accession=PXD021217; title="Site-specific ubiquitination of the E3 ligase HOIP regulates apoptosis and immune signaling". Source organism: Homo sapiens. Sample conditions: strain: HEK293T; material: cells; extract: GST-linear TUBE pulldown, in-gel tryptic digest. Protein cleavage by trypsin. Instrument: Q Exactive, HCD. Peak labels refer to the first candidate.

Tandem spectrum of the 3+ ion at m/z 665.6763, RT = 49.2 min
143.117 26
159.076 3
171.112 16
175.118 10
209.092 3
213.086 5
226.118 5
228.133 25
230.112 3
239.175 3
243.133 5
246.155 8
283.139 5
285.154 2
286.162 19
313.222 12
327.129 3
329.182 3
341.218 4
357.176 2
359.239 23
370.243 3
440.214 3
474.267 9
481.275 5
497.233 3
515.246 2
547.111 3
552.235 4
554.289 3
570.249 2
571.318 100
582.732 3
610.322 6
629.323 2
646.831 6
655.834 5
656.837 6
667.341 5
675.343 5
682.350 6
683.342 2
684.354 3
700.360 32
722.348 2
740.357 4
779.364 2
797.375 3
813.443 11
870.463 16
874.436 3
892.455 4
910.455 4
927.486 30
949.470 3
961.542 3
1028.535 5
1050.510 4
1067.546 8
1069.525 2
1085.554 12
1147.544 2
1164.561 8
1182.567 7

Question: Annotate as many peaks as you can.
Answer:
| m/z | ion |
|---|---|
| 175.118 | y1+ +R |
| 246.155 | y2+ +A |
| 359.239 | y3+ +L |
| 474.267 | y4+ +D |
| 571.318 | y5+ +P |
| 286.162 | y5++ |
| 700.360 | y6+ +E |
| 813.443 | y7+ +L |
| 870.463 | y8+ +G |
| 927.486 | y9+ +G |
| 1028.535 | y10+ +T |
| 1085.554 | y11+ +G |
| 655.834 | y13++ +PQ |
| 171.112 | b2+ +GL |
| 228.133 | b3+ +G |
| 341.218 | b4+ +L |
| 910.455 | b10+ |
| 1182.567 | b14+ |
| 554.289 | y5-NH3+ |
| 682.350 | y6-H2O+ |
| 1067.546 | y11-H2O+ |
| 646.831 | y13-H2O++ |
| 675.343 | y14-H2O++ |
| 740.357 | y15-NH3++ |
| 481.275 | b6-H2O+ |
| 610.322 | b7-H2O+ |
| 667.341 | b8-H2O+ |
| 892.455 | b10-H2O+ |
| 949.470 | b11-H2O+ |
| 1050.510 | b12-H2O+ |
| 1164.561 | b14-H2O+ |
| 143.117 | a2+ |
| 313.222 | a4+ |
| 159.076 | int(GT) |
| 213.086 | int(PD) |
| 226.118 | int(PQ) |
| 243.133 | int(LE) |
| 283.139 | int(GPQ) |
| 329.182 | int(GLGT) |
| 357.176 | int(GGLE) |

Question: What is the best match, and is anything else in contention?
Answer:
* GLGLGTEGPQGTGGLEPDLAR - 0.99

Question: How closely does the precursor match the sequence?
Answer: The calculated m/z is 665.6762, so the error is +0.1 ppm.

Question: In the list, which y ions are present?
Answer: y1, y2, y3, y4, y5, y6, y7, y8, y9, y10, y11 and y13.